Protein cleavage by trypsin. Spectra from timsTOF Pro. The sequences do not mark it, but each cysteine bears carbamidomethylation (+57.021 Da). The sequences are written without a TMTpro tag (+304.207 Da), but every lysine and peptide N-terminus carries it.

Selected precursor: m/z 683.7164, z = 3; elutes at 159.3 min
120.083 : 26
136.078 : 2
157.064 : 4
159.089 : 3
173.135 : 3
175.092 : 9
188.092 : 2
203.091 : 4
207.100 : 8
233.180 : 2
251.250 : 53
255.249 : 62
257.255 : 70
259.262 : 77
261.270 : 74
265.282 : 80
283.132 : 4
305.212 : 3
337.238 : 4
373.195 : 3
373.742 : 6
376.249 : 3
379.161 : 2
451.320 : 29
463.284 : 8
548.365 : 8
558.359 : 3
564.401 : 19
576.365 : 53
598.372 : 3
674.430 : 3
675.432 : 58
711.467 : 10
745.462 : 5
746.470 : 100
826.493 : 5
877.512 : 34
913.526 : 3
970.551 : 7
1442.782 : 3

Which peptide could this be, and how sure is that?
ASLVAMMAGSDFIK
Conf.: 0.99

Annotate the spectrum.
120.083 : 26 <immonium F>
136.078 : 2 <?>
157.064 : 4 <?>
159.089 : 3 <?>
173.135 : 3 <?>
175.092 : 9 <?>
188.092 : 2 <?>
203.091 : 4 <?>
207.100 : 8 <?>
233.180 : 2 <?>
251.250 : 53 <?>
255.249 : 62 <?>
257.255 : 70 <?>
259.262 : 77 <?>
261.270 : 74 <?>
265.282 : 80 <?>
283.132 : 4 <?>
305.212 : 3 <intact tag>
337.238 : 4 <?>
373.195 : 3 <?>
373.742 : 6 <?>
376.249 : 3 <b1>
379.161 : 2 <?>
451.320 : 29 <y1>
463.284 : 8 <b2>
548.365 : 8 <a3>
558.359 : 3 <b3-H2O>
564.401 : 19 <y2>
576.365 : 53 <b3>
598.372 : 3 <?>
674.430 : 3 <?>
675.432 : 58 <b4>
711.467 : 10 <y3>
745.462 : 5 <?>
746.470 : 100 <b5>
826.493 : 5 <y4>
877.512 : 34 <b6>
913.526 : 3 <y5>
970.551 : 7 <y6>
1442.782 : 3 <?>